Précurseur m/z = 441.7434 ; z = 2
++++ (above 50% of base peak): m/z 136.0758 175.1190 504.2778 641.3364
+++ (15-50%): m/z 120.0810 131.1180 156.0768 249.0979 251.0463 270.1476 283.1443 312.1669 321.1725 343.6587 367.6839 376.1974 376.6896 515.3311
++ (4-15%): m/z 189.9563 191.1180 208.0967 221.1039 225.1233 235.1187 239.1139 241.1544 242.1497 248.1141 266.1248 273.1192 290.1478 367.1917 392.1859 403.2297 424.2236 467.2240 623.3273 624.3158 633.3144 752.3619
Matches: {"LQHTLDR": "99%"}
Modified residues: none | Elemental formula: C37H63N13O12 | Monoisotopic mass: 881.4719 Da | Error: +0.4 ppm | Intensity explained: 46% | Bonds covered: 5 of 6 | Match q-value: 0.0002 | Protein's organism: Salpingoeca rosetta | Measured neutral mass: 881.472 Da | Residues whose order the peaks leave open: L1-Q2
Ion assignments:
* 175.1190 = y1
* 641.3364 = y5
* 504.2778 = y4
* 312.1669 = y5-H2O++
* 321.1725 = y5++
* 376.6896 = y6-NH3++
* 376.1974 = y6-H2O++
* 403.2297 = y3
* 266.1248 = int(QH)
* 225.1233 = b2-NH3
* 242.1497 = b2
* 239.1139 = int(HT)
* 623.3273 = y5-H2O
* 221.1039 = int(HT-H2O)
* 752.3619 = y6-NH3
* 290.1478 = y2
* 467.2240 = int(HTLD)
* 624.3158 = y5-NH3
* 273.1192 = y2-NH3

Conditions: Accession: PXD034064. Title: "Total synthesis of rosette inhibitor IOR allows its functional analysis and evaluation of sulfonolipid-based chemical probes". Digestion of the proteins employed trypsin.